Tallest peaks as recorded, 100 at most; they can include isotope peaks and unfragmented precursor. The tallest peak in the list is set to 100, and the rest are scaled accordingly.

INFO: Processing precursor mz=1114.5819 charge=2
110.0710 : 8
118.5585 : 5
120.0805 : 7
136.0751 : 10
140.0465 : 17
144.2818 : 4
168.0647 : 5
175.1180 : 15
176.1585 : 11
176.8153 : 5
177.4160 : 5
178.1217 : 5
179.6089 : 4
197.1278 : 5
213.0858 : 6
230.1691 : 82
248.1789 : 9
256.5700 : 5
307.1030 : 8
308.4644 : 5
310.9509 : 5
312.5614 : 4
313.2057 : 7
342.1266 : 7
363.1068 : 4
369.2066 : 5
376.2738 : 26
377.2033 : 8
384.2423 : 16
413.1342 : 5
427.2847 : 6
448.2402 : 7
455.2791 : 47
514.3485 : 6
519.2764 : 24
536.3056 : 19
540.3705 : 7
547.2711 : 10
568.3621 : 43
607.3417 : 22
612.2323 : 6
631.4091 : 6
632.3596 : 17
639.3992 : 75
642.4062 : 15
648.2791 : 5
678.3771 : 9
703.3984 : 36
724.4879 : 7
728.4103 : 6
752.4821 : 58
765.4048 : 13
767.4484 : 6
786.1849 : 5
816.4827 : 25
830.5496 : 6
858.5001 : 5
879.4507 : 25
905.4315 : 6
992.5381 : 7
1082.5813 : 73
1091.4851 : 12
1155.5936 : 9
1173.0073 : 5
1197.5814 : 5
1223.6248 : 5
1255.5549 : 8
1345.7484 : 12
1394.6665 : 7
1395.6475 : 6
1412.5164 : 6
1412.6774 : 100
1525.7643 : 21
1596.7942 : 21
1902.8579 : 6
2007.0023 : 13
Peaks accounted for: 376.2738 (y1 +K(+229.16)) | 536.3056 (y2 +C(+57.02)) | 607.3417 (y3 +A) | 678.3771 (y4 +A) | 765.4048 (y5 +S) | 879.4507 (y6 +N) | 992.5381 (y7 +L) | 1155.5936 (y8 +Y) | 1412.6774 (y10 +PC(+57.02)) | 1525.7643 (y11 +L) | 1596.7942 (y12 +A) | 377.2033 (b1 +(+229.16)-M(+15.99)) | 448.2402 (b2 +A) | 519.2764 (b3 +A) | 632.3596 (b4 +I) | 703.3984 (b5 +A) | 816.4827 (b6 +L) | 1394.6665 (y10-H2O) | 1395.6475 (y10-NH3) | 384.2423 (b2-CH4SO) | 455.2791 (b3-CH4SO) | 568.3621 (b4-CH4SO) | 639.3992 (b5-CH4SO) | 752.4821 (b6-CH4SO) | 1082.5813 (prec-CH4SO(2+)) | 648.2791 (int PC(+57.02)YLN) | 136.0751 (imm. Y) | 230.1691 (tag ion)
Interpretation: (+229.16)-M(+15.99)AAIALPC(+57.02)YLNSAAC(+57.02)K(+229.16)
Confidence: 99%
Formula: C91[13C]8H164N22[15N]2O27S3; Calculated monoisotopic mass: 2227.1569 Da; Mass error: -3.4 ppm; Explained intensity: 71%; Backbone bonds with an ion: 14 of 15; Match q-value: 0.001; Protein's organism: Nematostella vectensis; Measured neutral mass: 2227.149 Da

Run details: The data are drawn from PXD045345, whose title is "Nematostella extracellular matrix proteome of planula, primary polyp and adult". Source species: Nematostella vectensis. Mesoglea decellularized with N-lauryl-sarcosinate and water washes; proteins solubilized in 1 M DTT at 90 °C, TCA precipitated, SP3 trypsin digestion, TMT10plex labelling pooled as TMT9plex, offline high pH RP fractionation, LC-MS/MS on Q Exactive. Sample conditions: material: decellularized mesoglea (extracellular matrix). The proteins underwent trypsin digestion. The mass spectrometer was Q Exactive.